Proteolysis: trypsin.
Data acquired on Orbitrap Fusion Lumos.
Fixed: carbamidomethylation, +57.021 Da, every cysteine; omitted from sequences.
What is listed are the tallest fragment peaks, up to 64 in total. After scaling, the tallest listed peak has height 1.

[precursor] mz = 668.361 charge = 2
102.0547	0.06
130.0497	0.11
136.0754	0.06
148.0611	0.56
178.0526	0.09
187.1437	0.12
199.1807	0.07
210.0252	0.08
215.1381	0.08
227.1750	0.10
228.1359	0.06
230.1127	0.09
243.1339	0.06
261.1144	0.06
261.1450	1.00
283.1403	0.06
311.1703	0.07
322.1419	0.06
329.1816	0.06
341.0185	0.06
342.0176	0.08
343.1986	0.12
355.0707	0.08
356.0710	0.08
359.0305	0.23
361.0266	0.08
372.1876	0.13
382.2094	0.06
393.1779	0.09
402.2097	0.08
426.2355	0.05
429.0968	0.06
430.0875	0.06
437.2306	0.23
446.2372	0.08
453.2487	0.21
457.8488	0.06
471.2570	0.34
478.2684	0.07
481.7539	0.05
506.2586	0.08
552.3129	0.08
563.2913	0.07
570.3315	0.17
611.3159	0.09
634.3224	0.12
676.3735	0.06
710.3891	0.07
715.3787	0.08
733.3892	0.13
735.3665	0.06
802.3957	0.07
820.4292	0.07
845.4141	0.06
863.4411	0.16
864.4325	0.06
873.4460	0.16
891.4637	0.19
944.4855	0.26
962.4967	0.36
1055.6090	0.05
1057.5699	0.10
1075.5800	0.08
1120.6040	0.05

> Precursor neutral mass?
1334.707 Da. Working: subtract the proton mass 1.00728 from the m/z, then multiply by 2.

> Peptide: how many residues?
Peptide length = 14 residues.

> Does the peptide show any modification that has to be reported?
No modification to report.

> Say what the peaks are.
m/z 261.15: y2
m/z 148.06: y1
m/z 962.50: b11
m/z 471.26: b6
m/z 944.49: b11-H2O
m/z 453.25: b6-H2O
m/z 891.46: b10
m/z 570.33: b7
m/z 873.45: b10-H2O
m/z 733.39: b8
m/z 343.20: int TAAV
m/z 130.05: y1-H2O
m/z 227.18: int IL
m/z 1057.57: b12-H2O
m/z 393.18: int YSAA
m/z 230.11: int GAT
m/z 552.31: b7-H2O
m/z 1075.58: b12
m/z 715.38: b8-H2O
m/z 820.43: b9
m/z 311.17: b4-H2O
m/z 199.18: int IL-CO
m/z 228.14: b3
m/z 243.13: y2-H2O
m/z 329.18: b4
m/z 102.05: imm. E
m/z 136.08: imm. Y
m/z 382.21: b5-H2O
m/z 322.14: int YSA

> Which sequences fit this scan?
VGATAAVYSAAILE (99%)

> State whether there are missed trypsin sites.
No, none.